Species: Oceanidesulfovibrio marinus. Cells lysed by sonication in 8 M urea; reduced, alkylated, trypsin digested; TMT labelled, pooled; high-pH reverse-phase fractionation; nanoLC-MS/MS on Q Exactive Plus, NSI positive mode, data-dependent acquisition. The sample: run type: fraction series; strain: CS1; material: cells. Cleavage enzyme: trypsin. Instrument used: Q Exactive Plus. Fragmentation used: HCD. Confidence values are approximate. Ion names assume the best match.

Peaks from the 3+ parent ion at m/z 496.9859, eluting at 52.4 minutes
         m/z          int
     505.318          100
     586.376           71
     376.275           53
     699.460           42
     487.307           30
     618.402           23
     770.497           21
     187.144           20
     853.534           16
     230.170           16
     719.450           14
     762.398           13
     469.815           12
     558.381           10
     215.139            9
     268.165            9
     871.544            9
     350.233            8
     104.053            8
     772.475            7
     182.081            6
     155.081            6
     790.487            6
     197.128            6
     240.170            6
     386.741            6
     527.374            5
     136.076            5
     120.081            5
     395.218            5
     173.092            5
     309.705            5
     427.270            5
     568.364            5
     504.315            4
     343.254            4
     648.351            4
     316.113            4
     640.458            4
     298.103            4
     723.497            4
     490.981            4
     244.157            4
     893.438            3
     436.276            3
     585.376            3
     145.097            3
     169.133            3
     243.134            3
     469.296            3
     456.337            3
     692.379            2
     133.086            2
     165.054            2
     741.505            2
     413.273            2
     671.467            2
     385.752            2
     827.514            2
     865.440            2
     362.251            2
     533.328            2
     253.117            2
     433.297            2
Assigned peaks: 145.097 (internal AT-CO), 155.081 (internal AT-H2O), 173.092 (internal AT), 187.144 (internal TL-CO), 197.128 (internal TL-H2O), 215.139 (internal TL), 230.170 (whole tag), 243.134 (internal LE), 244.157 (y2-H2O^2), 309.705 (y3^2), 343.254 (b1), 376.275 (y1), 386.741 (y5-H2O^2), 469.296 (b3-H2O), 487.307 (b3), 490.981 (prec-H2O^3), 505.318 (y2), 558.381 (a4), 568.364 (b4-H2O), 586.376 (b4), 618.402 (y3), 671.467 (a5), 699.460 (b5), 719.450 (y4), 770.497 (b6), 772.475 (y5-H2O), 790.487 (y5), 853.534 (b7-H2O), 871.544 (b7)
First choice: [+229.1629]-LGSVLATLEK[+229.1629] - 99%
Modified residues: a TMT 6/10/11-plex tag on the N-terminus and a TMT 6/10/11-plex tag on K10
Error: +2.0 ppm
Explained intensity: 77%
Bond coverage: 8 of 9
Measured neutral mass: 1487.936 Da
Order not fixed by the main ion series: G2-S3